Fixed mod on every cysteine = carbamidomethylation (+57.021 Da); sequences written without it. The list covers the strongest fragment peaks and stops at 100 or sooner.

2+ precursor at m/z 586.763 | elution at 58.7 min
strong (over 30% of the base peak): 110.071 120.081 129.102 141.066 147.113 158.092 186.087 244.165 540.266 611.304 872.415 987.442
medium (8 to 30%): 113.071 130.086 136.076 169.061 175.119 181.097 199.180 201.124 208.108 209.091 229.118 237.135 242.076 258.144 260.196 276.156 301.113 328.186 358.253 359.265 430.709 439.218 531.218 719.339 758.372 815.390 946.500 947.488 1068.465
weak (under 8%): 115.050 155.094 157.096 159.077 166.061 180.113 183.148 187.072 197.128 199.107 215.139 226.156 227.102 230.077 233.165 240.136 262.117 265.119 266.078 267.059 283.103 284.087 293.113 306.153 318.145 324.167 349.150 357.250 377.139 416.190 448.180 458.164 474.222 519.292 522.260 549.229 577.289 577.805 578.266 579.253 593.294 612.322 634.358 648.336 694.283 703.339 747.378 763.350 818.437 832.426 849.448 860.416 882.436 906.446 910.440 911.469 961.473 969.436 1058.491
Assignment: NADGGFATYEK
Assignment confidence: confident, 99%
Calculated monoisotopic mass: 1171.5146 Da
Explained intensity: 50%
Cleavages seen: 9 of 10
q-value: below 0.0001
From protein: Lanosterol synthase (Lss, Q8BLN5)
Residues: 496-506
Taxon: Mus musculus
Precursor neutral mass: 1171.511 Da
Peak annotations: 115.05 internal-GG; 120.08 imm. F; 129.10 y1-H2O; 130.09 y1-NH3; 136.08 imm. Y; 147.11 y1; 158.09 a2; 159.08 internal-AD-CO; 169.06 b2-NH3; 186.09 b2; 187.07 internal-AD; 230.08 internal-DGG; 258.14 y2-H2O; 262.12 internal-GGF; 265.12 internal-TY; 276.16 y2; 283.10 b3-H2O; 284.09 b3-NH3; 293.11 internal-YE; 301.11 b3; 306.15 y5(2+); 439.22 y3; 522.26 y4-H2O; 540.27 y4; 593.29 y5-H2O; 611.30 y5; 758.37 y6; 815.39 y7; 872.42 y8; 969.44 y9-H2O; 987.44 y9

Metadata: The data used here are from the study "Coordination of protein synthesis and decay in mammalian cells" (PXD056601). This sample is of Mus musculus origin. Enzyme: trypsin. Mass spectrometer: Orbitrap Exploris 480. Fragmentation method: HCD.